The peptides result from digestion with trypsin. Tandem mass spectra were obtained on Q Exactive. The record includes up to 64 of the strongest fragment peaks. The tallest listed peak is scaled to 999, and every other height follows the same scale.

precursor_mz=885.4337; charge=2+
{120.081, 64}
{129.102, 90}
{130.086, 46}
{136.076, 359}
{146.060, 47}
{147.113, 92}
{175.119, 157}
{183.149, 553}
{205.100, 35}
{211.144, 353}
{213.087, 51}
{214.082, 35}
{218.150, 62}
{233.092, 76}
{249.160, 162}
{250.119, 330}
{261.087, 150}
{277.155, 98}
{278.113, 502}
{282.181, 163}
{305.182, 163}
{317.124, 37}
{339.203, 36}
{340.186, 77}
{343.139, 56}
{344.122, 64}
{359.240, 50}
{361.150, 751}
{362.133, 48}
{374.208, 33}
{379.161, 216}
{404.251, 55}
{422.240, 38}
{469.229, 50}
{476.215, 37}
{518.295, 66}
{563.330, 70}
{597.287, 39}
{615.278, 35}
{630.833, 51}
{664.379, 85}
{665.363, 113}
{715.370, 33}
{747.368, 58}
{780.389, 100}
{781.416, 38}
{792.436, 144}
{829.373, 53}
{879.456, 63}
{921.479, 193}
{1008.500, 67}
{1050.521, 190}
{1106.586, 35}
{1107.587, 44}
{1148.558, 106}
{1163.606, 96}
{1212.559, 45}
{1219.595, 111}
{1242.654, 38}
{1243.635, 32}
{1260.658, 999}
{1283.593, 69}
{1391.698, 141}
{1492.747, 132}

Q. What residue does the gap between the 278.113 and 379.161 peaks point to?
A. Difference 101.048, in line with threonine (T) (residue mass 101.048).

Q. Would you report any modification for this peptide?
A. None.

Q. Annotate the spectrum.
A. 120.081 (immonium F), 136.076 (immonium Y), 175.119 (y1+), 183.149 (internal PL-CO), 211.144 (internal PL), 250.119 (a2+), 261.087 (b2-NH3+), 278.113 (b2+), 340.186 (internal PLE), 359.240 (y3+), 361.150 (b3-H2O+), 362.133 (b3-NH3+), 379.161 (b3+), 469.229 (internal PLEE), 563.330 (y5+), 597.287 (internal PLEEQ), 630.833 (y11++), 664.379 (y6+), 792.436 (y7+), 921.479 (y8+), 1050.521 (y9+), 1163.606 (y10+), 1242.654 (y11-H2O+), 1243.635 (y11-NH3+), 1260.658 (y11+), 1391.698 (y12+), 1492.747 (y13+)

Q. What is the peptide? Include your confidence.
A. NYTMPLEEQTGFAIR
Conf.: 0.99